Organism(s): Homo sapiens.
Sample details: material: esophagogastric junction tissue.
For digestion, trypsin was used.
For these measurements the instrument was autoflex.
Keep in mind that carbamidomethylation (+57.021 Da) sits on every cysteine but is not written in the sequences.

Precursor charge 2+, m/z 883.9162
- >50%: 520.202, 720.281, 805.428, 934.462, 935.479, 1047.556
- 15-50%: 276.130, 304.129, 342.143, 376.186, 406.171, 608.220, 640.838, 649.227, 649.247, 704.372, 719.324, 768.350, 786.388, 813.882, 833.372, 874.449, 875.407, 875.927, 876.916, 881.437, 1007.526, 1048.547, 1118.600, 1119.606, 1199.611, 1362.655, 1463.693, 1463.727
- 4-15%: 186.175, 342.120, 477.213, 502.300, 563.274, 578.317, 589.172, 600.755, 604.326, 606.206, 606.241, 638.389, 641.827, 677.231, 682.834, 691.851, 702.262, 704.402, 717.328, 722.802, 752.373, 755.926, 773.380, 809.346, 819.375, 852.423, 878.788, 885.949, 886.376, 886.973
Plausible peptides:
#1 (+26)-NYTDEAIETDDLTIK (90%)
Mass error: -4.5 ppm; Share of listed intensity explained: 44%; Bonds covered: 9 of 14; From protein: Proteasome subunit alpha type-7 (PSMA7, O14818); Protein positions: 175-189; Species: Homo sapiens; Precursor neutral mass: 1765.818 Da
Annotated peaks: {"y8": 934.462, "b6": 720.281, "y7": 805.428, "y9": 1047.556, "b4": 520.202, "a2": 276.130, "y10": 1118.600, "b5": 649.247, "precursor-NH3++": 875.407, "y14++": 813.882, "b7": 833.372, "b2": 304.129, "y6": 704.372, "y12": 1362.655, "y13": 1463.727, "b6-H2O": 702.262}